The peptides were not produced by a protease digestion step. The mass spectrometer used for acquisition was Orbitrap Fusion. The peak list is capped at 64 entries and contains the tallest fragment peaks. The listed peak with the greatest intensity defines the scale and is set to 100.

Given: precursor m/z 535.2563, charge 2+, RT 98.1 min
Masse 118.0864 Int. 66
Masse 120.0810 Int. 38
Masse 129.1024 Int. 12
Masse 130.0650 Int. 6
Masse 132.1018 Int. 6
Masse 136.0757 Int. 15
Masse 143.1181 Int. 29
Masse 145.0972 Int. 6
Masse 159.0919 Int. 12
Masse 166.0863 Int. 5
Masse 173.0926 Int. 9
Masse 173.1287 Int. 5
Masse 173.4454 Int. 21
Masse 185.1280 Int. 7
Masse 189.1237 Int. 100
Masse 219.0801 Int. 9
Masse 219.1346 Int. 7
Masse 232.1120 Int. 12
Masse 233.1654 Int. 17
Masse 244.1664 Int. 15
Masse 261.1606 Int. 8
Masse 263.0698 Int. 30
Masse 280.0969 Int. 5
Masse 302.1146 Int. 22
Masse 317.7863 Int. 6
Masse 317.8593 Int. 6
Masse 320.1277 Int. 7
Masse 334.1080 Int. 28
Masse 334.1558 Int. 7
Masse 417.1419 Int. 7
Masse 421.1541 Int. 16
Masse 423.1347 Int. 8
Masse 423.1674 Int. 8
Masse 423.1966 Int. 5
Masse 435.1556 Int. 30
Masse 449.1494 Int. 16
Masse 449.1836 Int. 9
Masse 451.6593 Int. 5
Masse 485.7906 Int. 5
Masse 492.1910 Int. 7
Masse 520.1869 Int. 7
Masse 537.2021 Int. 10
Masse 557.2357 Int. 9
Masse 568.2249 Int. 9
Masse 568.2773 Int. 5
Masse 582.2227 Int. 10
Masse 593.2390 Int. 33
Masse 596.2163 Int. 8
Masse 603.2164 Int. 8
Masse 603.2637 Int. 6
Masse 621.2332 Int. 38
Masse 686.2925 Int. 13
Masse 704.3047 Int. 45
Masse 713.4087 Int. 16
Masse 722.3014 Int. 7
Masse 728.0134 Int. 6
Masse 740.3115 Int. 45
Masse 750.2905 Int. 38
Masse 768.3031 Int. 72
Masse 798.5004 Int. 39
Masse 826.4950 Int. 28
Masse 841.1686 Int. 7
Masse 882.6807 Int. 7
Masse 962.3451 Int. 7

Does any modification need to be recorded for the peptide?
Yes. Modification(s): oxidation on M3.

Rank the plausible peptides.
TAM[Oxidation]DWFIAV 0.99

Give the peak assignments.
m/z 118.0864: y1
m/z 120.0810: immonium F
m/z 145.0972: a2
m/z 159.0919: immonium W
m/z 173.0926: b2
m/z 185.1280: int(IA)
m/z 189.1237: y2
m/z 219.0801: int(AM[Oxidation])
m/z 233.1654: int(FI-CO)
m/z 261.1606: int(FI)
m/z 263.0698: int(M[Oxidation]D)
m/z 302.1146: b3-H2O
m/z 320.1277: b3
m/z 334.1080: int(AM[Oxidation]D)
m/z 334.1558: int(WF)
m/z 417.1419: b4-H2O
m/z 435.1556: b4
m/z 449.1494: int(M[Oxidation]DW)
m/z 449.1836: int(DWF)
m/z 520.1869: int(AM[Oxidation]DW)
m/z 557.2357: b5-CH4SO
m/z 593.2390: a5
m/z 596.2163: int(M[Oxidation]DWF)
m/z 621.2332: b5
m/z 704.3047: b6-CH4SO
m/z 740.3115: a6
m/z 750.2905: b6-H2O
m/z 768.3031: b6

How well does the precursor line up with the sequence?
The mass error is +2.8 ppm, as the calculated m/z is 535.2548.